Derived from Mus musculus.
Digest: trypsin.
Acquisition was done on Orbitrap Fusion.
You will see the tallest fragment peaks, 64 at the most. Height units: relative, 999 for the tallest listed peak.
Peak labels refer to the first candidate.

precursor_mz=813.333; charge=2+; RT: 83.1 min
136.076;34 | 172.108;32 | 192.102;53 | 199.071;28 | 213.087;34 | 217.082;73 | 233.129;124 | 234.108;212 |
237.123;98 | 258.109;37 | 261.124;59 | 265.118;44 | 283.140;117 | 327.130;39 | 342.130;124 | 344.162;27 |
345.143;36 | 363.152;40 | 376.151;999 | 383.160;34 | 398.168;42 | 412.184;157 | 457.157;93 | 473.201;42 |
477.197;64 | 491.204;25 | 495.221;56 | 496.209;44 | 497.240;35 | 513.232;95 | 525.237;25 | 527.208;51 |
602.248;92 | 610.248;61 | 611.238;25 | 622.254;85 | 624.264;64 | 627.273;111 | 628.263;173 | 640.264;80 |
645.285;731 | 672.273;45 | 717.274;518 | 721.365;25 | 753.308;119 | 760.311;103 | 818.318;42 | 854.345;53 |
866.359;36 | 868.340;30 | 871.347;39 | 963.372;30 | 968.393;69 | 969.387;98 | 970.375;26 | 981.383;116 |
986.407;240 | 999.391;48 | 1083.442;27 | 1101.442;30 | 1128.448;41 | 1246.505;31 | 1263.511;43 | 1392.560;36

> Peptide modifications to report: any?
None to report.

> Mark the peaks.
376.151 int. PYD; 645.285 y6; 717.274 int. PYDPED; 986.407 y9; 234.108 y2; 628.263 y6-17; 412.184 int. PGQE; 233.129 int. PY-28; 342.130 int. DPE; 283.140 int. PGQ; 981.383 b8; 627.273 y6-18; 760.311 y7; 237.123 a2; 969.387 y9-17; 513.232 int. PGQET; 457.157 int. DPED; 602.248 int. PYDPE; 622.254 b5-18; 640.264 b5; 217.082 y2-17; 968.393 y9-18; 477.197 int. TPYD; 624.264 int. PEDPGQ; 261.124 int. PY; 265.118 b2; 1263.511 b11; 473.201 y4-18; 398.168 int. DPGQ; 363.152 y3; 871.347 y8-18; 258.109 int. QE; 1392.560 b12; 345.143 y3-18; 866.359 b7; 497.240 a4; 136.076 imm(Y); 213.087 int. DP; 1101.442 y10; 963.372 b8-18; 344.162 b3-18; 491.204 y4; 525.237 b4

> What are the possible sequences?
YTPYDPEDPGQETN - 0.99

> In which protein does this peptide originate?
Gag-Pol polyprotein (gag-pro-pol, G4V4Z1), residues 377 to 390; number of other genes with the same peptide: 13.

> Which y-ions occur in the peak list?
y2, y3, y4, y6, y7, y9 and y10.